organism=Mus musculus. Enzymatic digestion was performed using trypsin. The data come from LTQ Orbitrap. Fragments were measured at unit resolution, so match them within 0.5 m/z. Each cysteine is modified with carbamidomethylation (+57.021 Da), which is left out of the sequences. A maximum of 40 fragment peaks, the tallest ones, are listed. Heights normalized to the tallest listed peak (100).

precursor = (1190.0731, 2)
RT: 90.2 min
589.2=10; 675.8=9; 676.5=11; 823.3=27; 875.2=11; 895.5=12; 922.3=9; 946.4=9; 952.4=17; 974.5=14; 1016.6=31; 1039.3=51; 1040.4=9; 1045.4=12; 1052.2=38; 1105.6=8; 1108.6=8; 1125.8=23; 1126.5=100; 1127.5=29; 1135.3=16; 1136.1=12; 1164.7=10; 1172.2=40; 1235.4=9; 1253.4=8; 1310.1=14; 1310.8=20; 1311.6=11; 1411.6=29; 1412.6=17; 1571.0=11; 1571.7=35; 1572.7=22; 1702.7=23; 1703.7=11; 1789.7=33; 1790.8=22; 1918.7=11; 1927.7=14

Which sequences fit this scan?
YLALESMCTLASSEFSHEAVK(+6.02) (confidence 0.99)

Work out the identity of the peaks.
- y10, 1126.5
- y9, 1039.3
- y19^2+, 1052.2
- y14, 1571.7
- y16, 1789.7
- y18^2+, 1016.6
- y10 13C, 1127.5
- y13, 1411.6
- y7, 823.3
- y15, 1702.7
- y14 13C, 1572.7
- y12, 1310.8
- y13 13C, 1412.6
- y8, 952.4
- b17, 1927.7
- y16^2+, 895.5
- y17, 1918.7
- y12 13C, 1311.6
- y6, 676.5
- y5, 589.2
- b11-H2O, 1235.4
- y9 13C, 1040.4
- b11, 1253.4
- y20^2+ or y10-H2O, 1108.6

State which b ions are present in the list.
b11 and b17.

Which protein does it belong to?
AP-2 complex subunit alpha-1 (Ap2a1, P17426), residues 347 to 367 (not unique: other genes encoding it, 1).

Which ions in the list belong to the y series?
y5, y6, y7, y8, y9, y10, y12, y13, y14, y15, y16, y17, y18 and y19.